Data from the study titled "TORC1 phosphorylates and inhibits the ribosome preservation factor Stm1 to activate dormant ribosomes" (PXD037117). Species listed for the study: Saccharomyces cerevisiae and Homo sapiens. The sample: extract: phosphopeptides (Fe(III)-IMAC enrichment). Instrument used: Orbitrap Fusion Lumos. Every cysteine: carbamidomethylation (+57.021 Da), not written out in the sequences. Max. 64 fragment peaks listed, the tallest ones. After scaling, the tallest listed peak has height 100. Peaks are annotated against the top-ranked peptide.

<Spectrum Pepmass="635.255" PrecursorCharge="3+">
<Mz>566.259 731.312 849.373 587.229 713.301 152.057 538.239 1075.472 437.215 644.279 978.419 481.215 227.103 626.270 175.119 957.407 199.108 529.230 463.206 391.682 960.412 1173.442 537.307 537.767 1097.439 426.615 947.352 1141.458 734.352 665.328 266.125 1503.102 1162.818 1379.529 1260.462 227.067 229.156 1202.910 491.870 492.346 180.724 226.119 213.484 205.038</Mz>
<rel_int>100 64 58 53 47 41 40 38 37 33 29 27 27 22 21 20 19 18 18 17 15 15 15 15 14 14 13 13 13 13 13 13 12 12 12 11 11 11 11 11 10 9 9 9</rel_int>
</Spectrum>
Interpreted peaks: {"y1 +R": 175.119, "y3 +FD": 437.215, "y4 +E": 566.259, "y5 +V": 665.328, "y7 +DS(+79.97)": 947.352, "y9 +PE": 1173.442, "y9^2": 587.229, "b2 +HQ": 266.125, "b4 +NT": 481.215, "b5 +Y": 644.279, "b6 +S": 731.312, "b8 +PE": 957.407, "y6-H3PO4": 734.352, "y7-H3PO4": 849.373, "y8-H3PO4": 978.419, "y9-H3PO4": 1075.472, "y9-H3PO4^2": 538.239, "b4-H2O": 463.206, "b5-H2O": 626.270, "b6-H2O": 713.301, "b10-H3PO4": 1141.458, "internal PE-CO": 199.108, "internal PE": 227.103}
Putative IDs: {"HQNTYSPEDS(+79.97)VEFDR": "99%"}
Theoretical neutral mass: 1902.7422 Da
Share of listed intensity explained: 72%
Backbone bonds with an ion: 9 of 14
Neutral mass: 1902.743 Da
Order taken from the database: H1-Q2, N3-T4, P7-E8, D9-S10, F13-D14